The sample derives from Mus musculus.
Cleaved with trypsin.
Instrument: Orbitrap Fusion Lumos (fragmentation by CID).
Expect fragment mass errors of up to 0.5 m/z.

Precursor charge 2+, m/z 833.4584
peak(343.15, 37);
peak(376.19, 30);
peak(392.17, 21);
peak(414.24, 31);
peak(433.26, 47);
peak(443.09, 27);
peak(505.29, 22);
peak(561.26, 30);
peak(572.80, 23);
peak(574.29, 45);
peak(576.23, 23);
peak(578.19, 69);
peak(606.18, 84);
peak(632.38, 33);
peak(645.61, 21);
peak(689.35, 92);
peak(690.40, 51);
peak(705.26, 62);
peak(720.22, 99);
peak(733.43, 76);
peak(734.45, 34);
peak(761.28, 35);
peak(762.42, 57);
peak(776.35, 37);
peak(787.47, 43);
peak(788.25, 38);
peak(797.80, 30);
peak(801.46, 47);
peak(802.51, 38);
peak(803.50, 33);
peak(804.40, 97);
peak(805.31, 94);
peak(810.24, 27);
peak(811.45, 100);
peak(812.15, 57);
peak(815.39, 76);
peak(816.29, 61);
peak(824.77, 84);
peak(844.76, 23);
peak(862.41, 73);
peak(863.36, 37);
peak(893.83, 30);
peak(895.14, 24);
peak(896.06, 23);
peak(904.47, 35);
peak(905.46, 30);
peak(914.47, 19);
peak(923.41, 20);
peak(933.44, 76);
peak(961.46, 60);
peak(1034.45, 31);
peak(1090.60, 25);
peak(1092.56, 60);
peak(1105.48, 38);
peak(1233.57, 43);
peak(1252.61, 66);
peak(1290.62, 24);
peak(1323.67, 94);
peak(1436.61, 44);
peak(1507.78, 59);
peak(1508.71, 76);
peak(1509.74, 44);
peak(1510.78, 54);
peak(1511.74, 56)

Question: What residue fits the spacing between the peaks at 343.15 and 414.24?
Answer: The two peaks differ by 71.09; this matches alanine (A), residue mass 71.04.

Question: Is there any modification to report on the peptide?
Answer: The answer is yes: a TMT 6/10/11-plex tag on the N-terminus, carbamidomethylation on C3 and a TMT 6/10/11-plex tag on K11.

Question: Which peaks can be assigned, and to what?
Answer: [(804.40, "b5"), (1323.67, "y10"), (824.77, "precursor-H2O++"), (733.43, "y5"), (933.44, "b6"), (862.41, "y6"), (1252.61, "y9"), (705.26, "b4"), (1092.56, "y8"), (961.46, "y7"), (433.26, "y2"), (574.29, "b3"), (1233.57, "b9"), (1105.48, "b8"), (863.36, "y6 isotope"), (343.15, "b1"), (734.45, "y5 isotope"), (632.38, "y4"), (1034.45, "b7"), (414.24, "b2"), (561.26, "y3"), (376.19, "y1"), (1290.62, "b10")]

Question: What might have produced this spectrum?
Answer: (tmt)-LAC(cam)MVETAQGK(tmt), almost certain, 99%